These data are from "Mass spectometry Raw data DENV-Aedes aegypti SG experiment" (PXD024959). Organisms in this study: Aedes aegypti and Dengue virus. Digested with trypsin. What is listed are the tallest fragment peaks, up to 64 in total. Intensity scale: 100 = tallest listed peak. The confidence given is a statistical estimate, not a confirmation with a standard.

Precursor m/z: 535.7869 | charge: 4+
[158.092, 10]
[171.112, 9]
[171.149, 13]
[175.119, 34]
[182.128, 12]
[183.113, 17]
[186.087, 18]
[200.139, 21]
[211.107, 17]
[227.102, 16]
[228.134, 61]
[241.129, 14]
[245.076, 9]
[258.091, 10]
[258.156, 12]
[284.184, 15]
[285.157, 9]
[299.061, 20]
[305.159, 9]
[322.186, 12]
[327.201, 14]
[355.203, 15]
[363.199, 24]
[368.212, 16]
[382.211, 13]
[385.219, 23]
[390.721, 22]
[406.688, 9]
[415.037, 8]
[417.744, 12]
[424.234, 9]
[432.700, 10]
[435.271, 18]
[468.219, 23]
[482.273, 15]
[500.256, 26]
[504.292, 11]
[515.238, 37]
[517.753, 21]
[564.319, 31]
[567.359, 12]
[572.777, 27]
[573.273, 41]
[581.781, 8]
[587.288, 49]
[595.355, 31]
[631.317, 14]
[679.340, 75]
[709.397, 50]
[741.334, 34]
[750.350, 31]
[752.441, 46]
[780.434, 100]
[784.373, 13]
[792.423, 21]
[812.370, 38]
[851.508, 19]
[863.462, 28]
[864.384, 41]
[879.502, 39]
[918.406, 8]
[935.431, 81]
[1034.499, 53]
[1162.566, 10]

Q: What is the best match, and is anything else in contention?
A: IRDPLNAVVQVANYSHSTR
Confidence: very strong

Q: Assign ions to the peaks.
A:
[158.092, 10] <y1-NH3>
[171.112, 9] <internal-AV>
[171.149, 13] <?>
[175.119, 34] <y1>
[182.128, 12] <?>
[183.113, 17] <?>
[186.087, 18] <internal-NA>
[200.139, 21] <internal-LN-CO>
[211.107, 17] <?>
[227.102, 16] <?>
[228.134, 61] <internal-LN>
[241.129, 14] <?>
[245.076, 9] <?>
[258.091, 10] <?>
[258.156, 12] <y2-H2O>
[284.184, 15] <?>
[285.157, 9] <internal-NAV>
[299.061, 20] <?>
[305.159, 9] <?>
[322.186, 12] <?>
[327.201, 14] <internal-VVQ>
[355.203, 15] <b6++>
[363.199, 24] <y3>
[368.212, 16] <?>
[382.211, 13] <b7-NH3++>
[385.219, 23] <b3>
[390.721, 22] <b7++>
[406.688, 9] <?>
[415.037, 8] <?>
[417.744, 12] <?>
[424.234, 9] <?>
[432.700, 10] <y7++>
[435.271, 18] <?>
[468.219, 23] <y8++>
[482.273, 15] <b4>
[500.256, 26] <y4>
[504.292, 11] <?>
[515.238, 37] <?>
[517.753, 21] <y9++>
[564.319, 31] <?>
[567.359, 12] <a5>
[572.777, 27] <y10-H2O++>
[573.273, 41] <y10-NH3++>
[581.781, 8] <y10++>
[587.288, 49] <y5>
[595.355, 31] <b5>
[631.317, 14] <y11++>
[679.340, 75] <?>
[709.397, 50] <b6>
[741.334, 34] <?>
[750.350, 31] <y6>
[752.441, 46] <a7>
[780.434, 100] <b7>
[784.373, 13] <?>
[792.423, 21] <?>
[812.370, 38] <?>
[851.508, 19] <a8>
[863.462, 28] <?>
[864.384, 41] <?>
[879.502, 39] <b8>
[918.406, 8] <y8-NH3>
[935.431, 81] <y8>
[1034.499, 53] <y9>
[1162.566, 10] <y10>

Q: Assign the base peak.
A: Ion: b7. m/z: 780.434. Corresponds to the first 7 residues (IRDPLNA), charge 1+.

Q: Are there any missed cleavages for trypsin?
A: 1; cleavage was missed after R2.

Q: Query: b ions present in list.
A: b3, b4, b5, b6, b7 and b8.

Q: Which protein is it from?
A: Band 7 domain-containing protein (5575395, A0A6I8TE08, Aedes aegypti), residues 202 to 220; number of other genes with the same peptide: 1.